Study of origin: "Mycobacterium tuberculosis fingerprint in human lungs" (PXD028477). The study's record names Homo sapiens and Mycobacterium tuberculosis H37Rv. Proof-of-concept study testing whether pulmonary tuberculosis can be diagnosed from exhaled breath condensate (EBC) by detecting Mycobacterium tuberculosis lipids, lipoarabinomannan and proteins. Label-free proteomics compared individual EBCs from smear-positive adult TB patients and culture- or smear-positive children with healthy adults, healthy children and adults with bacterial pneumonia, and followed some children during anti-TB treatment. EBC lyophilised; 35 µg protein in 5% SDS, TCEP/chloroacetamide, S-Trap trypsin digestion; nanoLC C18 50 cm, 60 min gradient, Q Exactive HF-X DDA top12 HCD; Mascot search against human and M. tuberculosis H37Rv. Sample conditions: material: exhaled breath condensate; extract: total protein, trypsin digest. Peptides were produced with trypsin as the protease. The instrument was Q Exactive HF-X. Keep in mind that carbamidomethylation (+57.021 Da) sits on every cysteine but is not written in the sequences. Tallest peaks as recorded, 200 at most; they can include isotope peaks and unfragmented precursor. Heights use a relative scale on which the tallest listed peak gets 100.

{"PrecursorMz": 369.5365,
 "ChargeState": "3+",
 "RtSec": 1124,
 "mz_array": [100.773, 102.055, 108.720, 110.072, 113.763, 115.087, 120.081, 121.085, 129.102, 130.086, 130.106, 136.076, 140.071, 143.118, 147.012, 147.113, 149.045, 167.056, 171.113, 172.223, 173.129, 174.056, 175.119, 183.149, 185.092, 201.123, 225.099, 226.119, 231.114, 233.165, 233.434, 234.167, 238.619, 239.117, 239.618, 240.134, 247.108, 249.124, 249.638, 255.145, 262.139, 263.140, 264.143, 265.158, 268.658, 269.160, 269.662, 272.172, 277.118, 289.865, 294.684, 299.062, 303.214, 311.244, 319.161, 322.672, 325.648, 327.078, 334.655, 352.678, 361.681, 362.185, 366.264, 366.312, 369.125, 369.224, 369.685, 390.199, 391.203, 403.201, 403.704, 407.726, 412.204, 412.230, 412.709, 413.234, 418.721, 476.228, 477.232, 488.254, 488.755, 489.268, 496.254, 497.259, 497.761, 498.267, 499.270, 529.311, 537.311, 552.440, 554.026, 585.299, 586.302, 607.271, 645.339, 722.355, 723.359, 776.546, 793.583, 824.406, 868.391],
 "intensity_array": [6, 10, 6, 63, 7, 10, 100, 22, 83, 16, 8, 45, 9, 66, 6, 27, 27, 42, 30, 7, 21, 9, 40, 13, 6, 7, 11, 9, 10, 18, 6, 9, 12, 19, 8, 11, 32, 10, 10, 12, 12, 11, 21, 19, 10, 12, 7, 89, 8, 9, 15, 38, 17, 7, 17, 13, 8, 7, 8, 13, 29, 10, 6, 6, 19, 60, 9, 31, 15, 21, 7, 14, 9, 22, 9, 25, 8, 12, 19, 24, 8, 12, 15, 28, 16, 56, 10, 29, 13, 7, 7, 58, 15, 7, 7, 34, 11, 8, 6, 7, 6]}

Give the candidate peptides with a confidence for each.
LGLTHSPEPR
Estimated confidence: almost certain, 99%

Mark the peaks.
mz,ion
102.055,immonium E
110.072,immonium H
143.118,a2
171.113,b2
175.119,y1
249.638,y4(2+)
255.145,y2-NH3
272.172,y2
352.678,y6-H2O(2+)
361.681,y6(2+)
362.185,y6(2+)+i
403.201,y7-H2O(2+)
403.704,y7-H2O(2+)+i
412.204,y7(2+)
412.709,y7(2+)+i
488.254,y9-H2O(2+)
488.755,y9-H2O(2+)+i
497.259,y9(2+)
497.761,y9(2+)+i
498.267,y4
499.270,y4+i
585.299,y5
586.302,y5+i
722.355,y6
723.359,y6+i

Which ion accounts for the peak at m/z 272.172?
m/z 272.172 = y2; the last 2 residues (PR), charge 1+.

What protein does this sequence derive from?
Conserved protein (Rv3683, I6X827, Mycobacterium tuberculosis), residues 205 to 214.

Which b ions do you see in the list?
b2.